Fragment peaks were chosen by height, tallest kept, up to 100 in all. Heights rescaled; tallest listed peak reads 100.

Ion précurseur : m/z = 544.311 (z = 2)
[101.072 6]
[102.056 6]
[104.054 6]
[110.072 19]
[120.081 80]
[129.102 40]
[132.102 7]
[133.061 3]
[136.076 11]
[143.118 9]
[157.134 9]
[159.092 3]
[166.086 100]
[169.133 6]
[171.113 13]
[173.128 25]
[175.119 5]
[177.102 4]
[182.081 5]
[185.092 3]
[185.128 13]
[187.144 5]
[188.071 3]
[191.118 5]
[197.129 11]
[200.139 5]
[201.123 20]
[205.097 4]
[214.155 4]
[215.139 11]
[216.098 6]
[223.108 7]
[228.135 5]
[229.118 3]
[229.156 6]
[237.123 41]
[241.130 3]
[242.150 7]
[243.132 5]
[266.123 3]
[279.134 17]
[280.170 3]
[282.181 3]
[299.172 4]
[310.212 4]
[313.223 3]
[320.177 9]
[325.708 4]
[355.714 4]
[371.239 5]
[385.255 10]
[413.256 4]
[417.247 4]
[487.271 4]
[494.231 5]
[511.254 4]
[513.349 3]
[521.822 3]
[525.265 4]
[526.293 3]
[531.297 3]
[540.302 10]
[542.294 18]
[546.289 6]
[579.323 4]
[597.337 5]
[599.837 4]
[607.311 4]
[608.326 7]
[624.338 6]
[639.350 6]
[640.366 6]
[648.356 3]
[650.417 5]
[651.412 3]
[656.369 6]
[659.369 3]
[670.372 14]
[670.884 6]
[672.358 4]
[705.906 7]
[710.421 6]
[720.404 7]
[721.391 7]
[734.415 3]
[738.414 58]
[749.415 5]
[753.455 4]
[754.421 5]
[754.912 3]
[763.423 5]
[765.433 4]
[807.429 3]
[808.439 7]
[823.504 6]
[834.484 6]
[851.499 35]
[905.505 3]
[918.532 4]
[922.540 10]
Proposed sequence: KVANEPVLAF (prob. 0.99)
Modifications: none | Chemical formula: C51H82N12O14 | Calculated monoisotopic mass: 1086.6073 Da | Cleavages seen: 5 of 9 | Source protein: Delta-1-pyrroline-5-carboxylate dehydrogenase, mitochondrial (ALDH4A1, P30038) | Species: Homo sapiens | Residues the ladder does not order: K1-E5
Peak assignments: 102.056 (immonium E) | 120.081 (immonium F) | 143.118 (int(VA-CO)) | 157.134 (int(LA-CO)) | 166.086 (y(1)) | 169.133 (int(PV-CO)) | 171.113 (int(VA)) | 185.128 (int(LA)) | 197.129 (int(PV)) | 237.123 (y(2)) | 282.181 (b(3)-NH3) | 310.212 (int(PVL)) | 320.177 (b(6)(2+)) | 417.247 (b(8)-H2O(2+)) | 525.265 (b(5)-NH3) | 542.294 (b(5)) | 639.350 (b(6)) | 710.421 (a(7)) | 720.404 (b(7)-H2O) | 721.391 (b(7)-NH3) | 738.414 (b(7)) | 823.504 (a(8)) | 851.499 (b(8)) | 905.505 (b(9)-NH3) | 922.540 (b(9))

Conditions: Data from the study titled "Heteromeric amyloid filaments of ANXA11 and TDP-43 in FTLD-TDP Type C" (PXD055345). This one is from Homo sapiens. Experimental condition: material: prefrontal cortex, sarkosyl-insoluble filament extract; clinical group: FTLD-TDP type C; extract: sarkosyl-insoluble, chymotrypsin digest; fraction: 3. Cleaved with chymotrypsin. How were the spectra acquired? On Q Exactive Plus, using HCD.